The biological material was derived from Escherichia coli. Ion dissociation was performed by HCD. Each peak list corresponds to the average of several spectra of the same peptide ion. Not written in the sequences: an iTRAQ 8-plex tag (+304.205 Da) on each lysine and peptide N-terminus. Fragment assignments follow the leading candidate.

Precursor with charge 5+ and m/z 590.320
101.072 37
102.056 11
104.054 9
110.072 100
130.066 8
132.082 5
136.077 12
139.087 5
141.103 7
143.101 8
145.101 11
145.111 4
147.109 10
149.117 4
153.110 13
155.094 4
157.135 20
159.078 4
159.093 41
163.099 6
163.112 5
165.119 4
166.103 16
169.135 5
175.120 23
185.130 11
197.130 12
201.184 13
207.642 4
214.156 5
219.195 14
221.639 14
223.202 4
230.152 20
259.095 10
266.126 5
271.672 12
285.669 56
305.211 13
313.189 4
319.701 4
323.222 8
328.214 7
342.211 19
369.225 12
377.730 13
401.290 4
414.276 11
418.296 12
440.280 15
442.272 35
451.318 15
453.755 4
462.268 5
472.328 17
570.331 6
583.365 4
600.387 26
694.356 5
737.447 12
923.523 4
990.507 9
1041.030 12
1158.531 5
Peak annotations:
  175.120 y1 +R
  401.290 y3 +LL
  472.328 y4 +A
  600.387 y5 +Q
  737.447 y6 +H
  369.225 y6²⁺
  923.523 y7 +W
  462.268 y7²⁺
  990.507 y16²⁺
  1041.030 y17²⁺ +T
  694.356 y17³⁺
  442.272 b1 +H
  221.639 b1²⁺
  570.331 b2 +Q
  285.669 b2²⁺
  342.211 b3²⁺ +L
  377.730 b4²⁺ +A
  583.365 y5-NH3
  453.755 y7-NH3²⁺
  414.276 a1
  157.135 int LA-CO
  159.078 int TG
  185.130 int LA
  266.126 int HQ
  313.189 int QLA
  101.072 imm Q
  102.056 imm E
  110.072 imm H
  159.093 imm W
  305.211 intact tag
Peptide call: HQLALTGDEDRLELEWHQALLR
Probability correct: 99%
Modifications: only the fixed ones
Molecular formula: C123[13C]7H207N38[15N]O39
Theoretical neutral mass: 2946.5619 Da